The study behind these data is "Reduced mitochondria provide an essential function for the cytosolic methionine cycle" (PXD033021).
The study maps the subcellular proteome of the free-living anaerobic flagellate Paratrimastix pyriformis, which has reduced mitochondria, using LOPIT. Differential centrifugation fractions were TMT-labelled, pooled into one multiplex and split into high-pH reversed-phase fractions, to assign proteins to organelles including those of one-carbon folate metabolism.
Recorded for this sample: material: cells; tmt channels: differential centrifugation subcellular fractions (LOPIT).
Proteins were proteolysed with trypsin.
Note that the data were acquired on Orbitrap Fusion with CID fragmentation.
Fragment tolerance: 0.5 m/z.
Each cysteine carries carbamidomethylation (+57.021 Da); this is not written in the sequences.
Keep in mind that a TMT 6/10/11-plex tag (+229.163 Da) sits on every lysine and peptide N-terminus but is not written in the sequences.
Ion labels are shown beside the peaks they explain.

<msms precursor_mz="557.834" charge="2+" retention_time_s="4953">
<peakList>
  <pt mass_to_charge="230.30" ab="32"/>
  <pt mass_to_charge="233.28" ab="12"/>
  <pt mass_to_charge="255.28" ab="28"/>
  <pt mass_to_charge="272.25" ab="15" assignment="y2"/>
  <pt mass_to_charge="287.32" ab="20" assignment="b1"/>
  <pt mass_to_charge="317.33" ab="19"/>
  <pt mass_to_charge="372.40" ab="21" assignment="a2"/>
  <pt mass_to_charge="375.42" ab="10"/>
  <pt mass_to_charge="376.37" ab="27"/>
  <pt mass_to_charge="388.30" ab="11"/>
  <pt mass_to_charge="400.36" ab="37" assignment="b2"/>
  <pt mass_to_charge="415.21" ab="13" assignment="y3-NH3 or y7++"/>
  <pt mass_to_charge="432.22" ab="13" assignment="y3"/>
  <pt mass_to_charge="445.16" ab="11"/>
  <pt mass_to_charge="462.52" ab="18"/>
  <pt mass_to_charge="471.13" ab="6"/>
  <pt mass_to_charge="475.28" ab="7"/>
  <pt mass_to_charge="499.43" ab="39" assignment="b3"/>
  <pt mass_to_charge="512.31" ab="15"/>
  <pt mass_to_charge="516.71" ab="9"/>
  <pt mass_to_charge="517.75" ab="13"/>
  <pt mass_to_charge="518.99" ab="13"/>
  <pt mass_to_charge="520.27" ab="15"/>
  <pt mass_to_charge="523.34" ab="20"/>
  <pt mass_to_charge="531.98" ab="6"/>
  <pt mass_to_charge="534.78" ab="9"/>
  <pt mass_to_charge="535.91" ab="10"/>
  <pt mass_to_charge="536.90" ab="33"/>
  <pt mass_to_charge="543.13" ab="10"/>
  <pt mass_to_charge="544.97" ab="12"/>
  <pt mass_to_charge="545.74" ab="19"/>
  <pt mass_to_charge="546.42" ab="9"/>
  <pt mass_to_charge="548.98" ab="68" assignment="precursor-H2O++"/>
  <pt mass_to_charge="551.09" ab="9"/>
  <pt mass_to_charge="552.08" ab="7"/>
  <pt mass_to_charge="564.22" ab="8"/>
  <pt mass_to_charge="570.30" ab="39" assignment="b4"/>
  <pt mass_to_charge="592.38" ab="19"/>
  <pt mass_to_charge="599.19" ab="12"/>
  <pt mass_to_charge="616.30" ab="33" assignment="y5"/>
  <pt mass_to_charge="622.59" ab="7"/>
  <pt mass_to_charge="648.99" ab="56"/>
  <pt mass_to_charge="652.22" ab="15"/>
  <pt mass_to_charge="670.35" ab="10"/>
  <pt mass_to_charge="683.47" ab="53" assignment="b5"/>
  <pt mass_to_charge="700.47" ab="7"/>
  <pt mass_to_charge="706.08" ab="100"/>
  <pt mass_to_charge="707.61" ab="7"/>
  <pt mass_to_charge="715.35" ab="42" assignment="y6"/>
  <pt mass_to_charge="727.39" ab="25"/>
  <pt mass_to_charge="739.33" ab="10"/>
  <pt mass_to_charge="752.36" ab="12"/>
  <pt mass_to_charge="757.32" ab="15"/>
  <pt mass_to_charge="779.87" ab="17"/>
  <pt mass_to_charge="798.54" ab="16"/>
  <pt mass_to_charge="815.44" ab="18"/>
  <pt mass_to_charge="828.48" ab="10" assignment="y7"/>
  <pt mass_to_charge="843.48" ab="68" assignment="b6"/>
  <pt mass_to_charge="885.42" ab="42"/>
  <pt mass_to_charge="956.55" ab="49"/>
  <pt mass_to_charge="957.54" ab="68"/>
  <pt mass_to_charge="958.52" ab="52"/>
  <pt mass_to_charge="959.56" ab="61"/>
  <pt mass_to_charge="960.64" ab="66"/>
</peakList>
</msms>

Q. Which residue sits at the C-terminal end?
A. Residue: arginine (R).

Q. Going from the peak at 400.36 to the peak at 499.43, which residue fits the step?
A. Observed difference: 99.07. Matching residue: valine (V). Residue mass: 99.07.

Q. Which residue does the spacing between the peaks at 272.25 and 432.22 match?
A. The gap equals 159.97 and corresponds to cysteine (C) with carbamidomethylation, which has a residue mass of 160.03.

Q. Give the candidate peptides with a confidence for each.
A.
1) GLVALCPR | 99%

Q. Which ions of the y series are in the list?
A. y2, y3, y5, y6 and y7.